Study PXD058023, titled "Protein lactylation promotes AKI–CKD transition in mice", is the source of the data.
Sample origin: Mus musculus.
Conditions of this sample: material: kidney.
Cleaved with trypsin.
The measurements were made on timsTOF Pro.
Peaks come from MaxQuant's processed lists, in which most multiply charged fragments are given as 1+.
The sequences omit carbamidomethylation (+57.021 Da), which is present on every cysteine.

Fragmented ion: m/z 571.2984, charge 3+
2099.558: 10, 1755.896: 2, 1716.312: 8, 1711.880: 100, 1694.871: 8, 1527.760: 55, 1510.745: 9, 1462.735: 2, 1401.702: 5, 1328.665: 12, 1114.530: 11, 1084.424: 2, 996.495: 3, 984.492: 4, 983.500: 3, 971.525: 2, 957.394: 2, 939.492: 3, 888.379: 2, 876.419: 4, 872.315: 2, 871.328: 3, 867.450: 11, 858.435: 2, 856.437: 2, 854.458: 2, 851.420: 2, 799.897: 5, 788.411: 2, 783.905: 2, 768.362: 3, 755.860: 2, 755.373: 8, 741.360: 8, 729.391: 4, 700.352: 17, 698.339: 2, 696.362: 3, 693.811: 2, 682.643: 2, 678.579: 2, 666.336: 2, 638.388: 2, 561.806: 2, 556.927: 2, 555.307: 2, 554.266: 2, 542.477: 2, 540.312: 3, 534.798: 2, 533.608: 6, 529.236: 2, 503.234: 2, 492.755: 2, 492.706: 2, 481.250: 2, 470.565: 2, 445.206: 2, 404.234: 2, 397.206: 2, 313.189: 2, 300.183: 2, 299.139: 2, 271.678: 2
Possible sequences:
1. LAQAK(hib)MELAEAHSAR, fairly confident
Molecular formula: C72H122N22O24S | Calculated mass: 1710.8723 Da | Precursor error: +0.6 ppm | Explained intensity: 64% | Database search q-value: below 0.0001 | Measured neutral mass: 1710.873 Da | Order taken from the database: A9-R15
Peak identities: 313.19 b3 | 700.35 y12^2 | 729.39 b6 | 741.36 y7 | 755.37 y13-H2O^2 | 755.86 y13-NH3^2 | 799.90 y14^2 | 854.46 y8 | 858.44 b7 | 971.53 b8 | 983.50 y9 | 1114.53 y10 | 1328.67 y11 | 1510.75 y13-NH3 | 1527.76 y13 | 1711.88 precursor